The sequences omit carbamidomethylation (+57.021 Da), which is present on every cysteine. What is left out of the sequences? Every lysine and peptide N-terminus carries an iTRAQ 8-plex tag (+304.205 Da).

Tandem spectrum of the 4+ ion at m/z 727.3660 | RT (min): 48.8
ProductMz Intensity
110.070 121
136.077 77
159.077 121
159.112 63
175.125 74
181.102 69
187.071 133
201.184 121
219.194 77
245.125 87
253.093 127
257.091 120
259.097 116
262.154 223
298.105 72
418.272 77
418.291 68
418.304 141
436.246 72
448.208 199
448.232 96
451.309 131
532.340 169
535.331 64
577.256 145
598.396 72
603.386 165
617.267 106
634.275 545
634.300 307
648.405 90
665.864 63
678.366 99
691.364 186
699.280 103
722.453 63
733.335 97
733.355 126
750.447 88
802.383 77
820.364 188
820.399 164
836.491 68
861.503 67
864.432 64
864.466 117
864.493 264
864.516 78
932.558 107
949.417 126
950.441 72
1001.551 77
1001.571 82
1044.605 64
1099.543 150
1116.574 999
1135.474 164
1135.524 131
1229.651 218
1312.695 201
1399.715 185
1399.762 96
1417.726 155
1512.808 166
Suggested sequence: INAFNHDITSLIQGEESVGEGESR, very high
Mods: only the fixed ones | Chemical formula: C116[13C]7H196N35[15N]O45 | Mass error: -0.4 ppm | Explained intensity: 61% | Organism: Felis catus | Precursor neutral mass: 2905.435 Da | Order taken from the database: L11-Q13, G14-E15, G21-E22, S23-R24
Ion assignments: 1116.574 -> b7, 634.275 -> y6, 864.493 -> b5, 262.154 -> y2, 1229.651 -> b8, 1312.695 -> b9-18, 448.208 -> y4, 820.364 -> y8, 1399.715 -> b10-18, 532.340 -> b2, 1512.808 -> b11-18, 603.386 -> b3, 1135.474 -> y11, 1417.726 -> b10, 1099.543 -> b7-17, 577.256 -> y5, 187.071 -> internal-GE, 253.093 -> internal-HD, 733.355 -> y7, 949.417 -> y9, 159.077 -> internal-GE-28, 110.070 -> imm. H, 750.447 -> b4, 245.125 -> y2-17, 802.383 -> y8-18, 1001.551 -> b6, 418.291 -> b1, 836.491 -> a5, 722.453 -> a4, 665.864 -> b9^2+

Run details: The sample originates from Felis catus. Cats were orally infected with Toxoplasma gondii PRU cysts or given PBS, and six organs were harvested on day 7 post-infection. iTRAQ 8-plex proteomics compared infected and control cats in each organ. Sample details: time: 7 days post-infection. The proteins underwent trypsin digestion. Instrument of acquisition: TripleTOF 5600.